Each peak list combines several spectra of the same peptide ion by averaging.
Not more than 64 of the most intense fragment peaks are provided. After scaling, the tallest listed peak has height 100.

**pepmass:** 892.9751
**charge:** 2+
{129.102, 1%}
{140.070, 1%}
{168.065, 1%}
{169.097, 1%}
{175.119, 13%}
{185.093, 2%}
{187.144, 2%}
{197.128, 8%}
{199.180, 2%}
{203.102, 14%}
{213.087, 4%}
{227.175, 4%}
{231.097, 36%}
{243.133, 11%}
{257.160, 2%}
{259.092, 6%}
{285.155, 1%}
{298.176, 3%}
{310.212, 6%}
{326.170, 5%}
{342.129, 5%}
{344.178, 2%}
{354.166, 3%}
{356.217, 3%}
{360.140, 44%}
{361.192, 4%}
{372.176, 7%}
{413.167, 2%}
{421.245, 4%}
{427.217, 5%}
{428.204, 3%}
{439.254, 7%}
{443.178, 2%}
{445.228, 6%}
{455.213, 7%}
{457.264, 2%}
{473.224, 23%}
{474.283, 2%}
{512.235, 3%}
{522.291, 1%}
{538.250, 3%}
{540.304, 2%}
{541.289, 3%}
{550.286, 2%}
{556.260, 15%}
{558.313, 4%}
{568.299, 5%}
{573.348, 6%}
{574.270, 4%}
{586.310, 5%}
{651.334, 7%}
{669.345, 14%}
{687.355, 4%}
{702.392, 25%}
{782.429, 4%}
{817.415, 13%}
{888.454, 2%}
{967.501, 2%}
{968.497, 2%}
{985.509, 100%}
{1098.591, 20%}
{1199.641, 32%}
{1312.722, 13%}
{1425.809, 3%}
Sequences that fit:
  TEELLTLPAN(deam)EVLWR [0.99]
Modifications: deamidation on N10
Formula: C81H129N19O26
Calculated mass: 1783.9356 Da
Cleavages seen: 12 of 14
From protein: 33 kDa chaperonin (hslO, P0A6Y5)
Residues: 197-211
Species: Escherichia coli
Residues the ladder does not order: T1-E2, L13-W14
Labelled peaks:
169.097: int(PA)
175.119: y1
199.180: int(LL-CO)
203.102: a2
213.087: b2-H2O
227.175: int(LL)
231.097: b2
243.133: int(EL)
259.092: int(EE)
342.129: b3-H2O
354.166: int(EEL-H2O)
356.217: int(ELL)
360.140: b3
372.176: int(EEL)
413.167: int(PAN(deam)E)
445.228: a4
455.213: b4-H2O
457.264: int(ELLT)
473.224: b4
474.283: y3
512.235: int(PAN(deam)EV)
541.289: y9-NH3(2+)
558.313: a5
568.299: b5-H2O
573.348: y4
586.310: b5
669.345: b6-H2O
687.355: b6
702.392: y5
782.429: b7-H2O
817.415: y6
888.454: y7
967.501: y8-H2O
968.497: y8-H2O M+1
985.509: y8
1098.591: y9
1199.641: y10
1312.722: y11
1425.809: y12

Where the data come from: Sample organism: Escherichia coli. Tandem mass spectra were obtained by HCD.